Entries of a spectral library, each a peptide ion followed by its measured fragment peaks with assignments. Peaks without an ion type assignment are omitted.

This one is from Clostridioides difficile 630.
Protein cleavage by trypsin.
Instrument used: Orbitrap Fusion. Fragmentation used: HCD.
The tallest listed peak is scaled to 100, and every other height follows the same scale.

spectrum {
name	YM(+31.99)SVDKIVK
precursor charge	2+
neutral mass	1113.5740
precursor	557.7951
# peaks
147.1125   37.9 = y1
244.1284   24.5 = int(DK)
246.1821   17.2 = y2
299.1049   70.4 = a2
327.1003   89.1 = b2
359.2665   15.1 = y3
396.1231   14.8 = b3-H2O
414.1306   19.8 = b3
430.2287   10.8 = int(SVDK)
476.2624   16.9 = y8++
487.3641   24.9 = y4
602.3835   22.7 = y5
788.4852   100.0 = y7
869.4038   24.2 = b7
951.5155   39.9 = y8
}
Estimated confidence: 90%

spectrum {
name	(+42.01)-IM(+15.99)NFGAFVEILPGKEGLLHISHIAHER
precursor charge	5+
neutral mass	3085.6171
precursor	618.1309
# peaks
175.1187   15.9 = y1
186.1238   8.9 = int(GK)
201.1235   10.2 = int(IS)
215.1387   29.7 = int(EI-CO)
219.1491   13.4 = int(FV-CO)
229.1180   29.4 = int(VE)
243.1338   27.9 = int(EI)
247.1447   9.0 = int(FV)
251.1503   8.3 = int(LH)
276.1333   6.7 = int(FGA)
283.1764   19.6 = int(PGK)
285.1269   20.1 = b2-H2O
303.1375   13.1 = b2
342.2027   13.8 = int(VEI)
376.1860   9.0 = int(FVE)
381.7033   7.4 = y6++
399.1720   6.9 = b3-H2O
412.2213   8.9 = int(PGKE)
417.1796   19.6 = b3
425.2228   7.7 = y7++
441.2190   13.8 = y3
512.2568   40.3 = y4
536.2530   8.5 = a4
546.2389   6.6 = b4-H2O
550.2925   19.6 = y9++
564.2468   17.9 = b4
566.3114   6.7 = y15+++
582.3257   10.3 = int(PGKEGL)
598.6642   81.6 = y16+++
603.2604   14.6 = b5-H2O
604.2497   6.9 = b5-NH3
606.8366   7.8 = y10++
621.2722   32.7 = b5
625.3415   26.5 = y5
636.3589   10.3 = y17+++
691.8877   22.1 = y12++
747.3994   7.9 = y13-H2O++
756.4067   24.0 = y13++
762.4000   20.8 = y6
820.4633   11.8 = y14++
839.3745   16.0 = b7
848.9663   32.6 = y15++
849.4400   87.2 = y7
888.4850   7.0 = y16-H2O++
897.4928   100.0 = y16++
954.0361   15.6 = y17++
962.5204   33.3 = y8
1099.5800   26.6 = y9
1212.6603   13.2 = y10
}
Estimated confidence: 90%